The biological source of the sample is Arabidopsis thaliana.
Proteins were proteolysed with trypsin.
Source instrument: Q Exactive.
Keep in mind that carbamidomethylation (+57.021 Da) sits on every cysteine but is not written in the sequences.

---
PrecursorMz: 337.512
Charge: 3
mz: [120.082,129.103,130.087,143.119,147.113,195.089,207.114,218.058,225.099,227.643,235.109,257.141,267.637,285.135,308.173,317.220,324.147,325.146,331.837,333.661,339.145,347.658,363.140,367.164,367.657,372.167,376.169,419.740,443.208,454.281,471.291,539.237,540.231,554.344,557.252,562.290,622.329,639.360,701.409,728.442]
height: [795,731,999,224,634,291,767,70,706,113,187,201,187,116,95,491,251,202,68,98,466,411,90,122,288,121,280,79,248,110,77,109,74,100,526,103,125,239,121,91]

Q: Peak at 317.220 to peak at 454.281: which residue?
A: The gap amounts to 137.061; the matching residue is histidine (H) at residue mass 137.059.

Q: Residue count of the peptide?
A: 9 residues long.

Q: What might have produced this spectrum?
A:
* HSFANHGIK: very strong, 99%

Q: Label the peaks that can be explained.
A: {"120.082": "immonium F", "129.103": "y1-H2O", "130.087": "y1-NH3", "147.113": "y1", "195.089": "internal HG", "207.114": "internal SF-CO", "225.099": "b2", "227.643": "y4 2+", "235.109": "internal SF", "308.173": "internal HGI", "317.220": "y3", "331.837": "precursor-NH3 3+", "339.145": "b6-NH3 2+", "347.658": "b6 2+", "367.164": "b7-H2O 2+", "367.657": "b7-NH3 2+", "372.167": "b3", "376.169": "b7 2+", "443.208": "b4", "454.281": "y4", "539.237": "b5-H2O", "557.252": "b5", "622.329": "y6-NH3", "639.360": "y6"}

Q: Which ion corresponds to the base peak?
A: At m/z 130.087: y1-NH3, corresponding to the last residue (K), charge 1+ after loss of ammonia.